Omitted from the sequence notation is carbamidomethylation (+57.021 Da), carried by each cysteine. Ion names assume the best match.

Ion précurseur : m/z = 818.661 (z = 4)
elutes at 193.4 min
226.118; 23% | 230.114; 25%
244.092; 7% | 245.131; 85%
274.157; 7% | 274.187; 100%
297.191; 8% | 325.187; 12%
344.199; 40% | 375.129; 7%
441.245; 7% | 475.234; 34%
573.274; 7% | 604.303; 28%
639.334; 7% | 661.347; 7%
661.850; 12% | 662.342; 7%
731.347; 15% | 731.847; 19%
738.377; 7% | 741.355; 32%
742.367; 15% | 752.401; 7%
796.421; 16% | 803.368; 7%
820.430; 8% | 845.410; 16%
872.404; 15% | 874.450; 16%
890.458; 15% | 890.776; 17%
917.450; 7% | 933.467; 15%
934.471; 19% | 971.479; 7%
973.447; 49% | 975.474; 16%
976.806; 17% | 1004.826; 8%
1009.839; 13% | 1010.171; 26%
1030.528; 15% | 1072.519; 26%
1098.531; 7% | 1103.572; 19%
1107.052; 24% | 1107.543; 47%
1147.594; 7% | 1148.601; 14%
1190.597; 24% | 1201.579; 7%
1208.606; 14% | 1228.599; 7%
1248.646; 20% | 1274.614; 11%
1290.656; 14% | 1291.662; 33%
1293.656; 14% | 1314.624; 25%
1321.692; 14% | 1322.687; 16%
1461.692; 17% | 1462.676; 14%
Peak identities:
y2: 274.187
y5: 604.303
y6: 741.355
y7: 872.404
y8: 973.447
y9: 1072.519
y11: 1314.624
y12: 1461.692
y12^2: 731.347
y18^2: 1107.052
y18^3: 738.377
y24^3: 976.806
y25^3: 1009.839
b2: 245.131
b3: 344.199
b4: 475.234
y18-NH3^2: 1098.531
internal-PQ: 226.118
internal-EN: 244.092
internal-MEN: 375.129
y12^2 13C: 731.847
y25^3 13C: 1010.171
Top hit: IMVMENVNKPQLWNIFNQVTMHSQDVR
How sure: fairly high
Modified residues: none; Chemical formula: C143H227N41O41S3; Share of listed intensity explained: 52%; Cleavages seen: 12 of 26; Protein match: General transcription factor 3C polypeptide 3 (GTF3C3, Q9Y5Q9); Position in protein: 691-717; Protein's organism: Homo sapiens; Measured neutral mass: 3270.615 Da

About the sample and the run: Organism of origin: Homo sapiens. Sample details: strain: LoVo. Proteins were subjected to digestion with trypsin. Peptide fragmentation: HCD.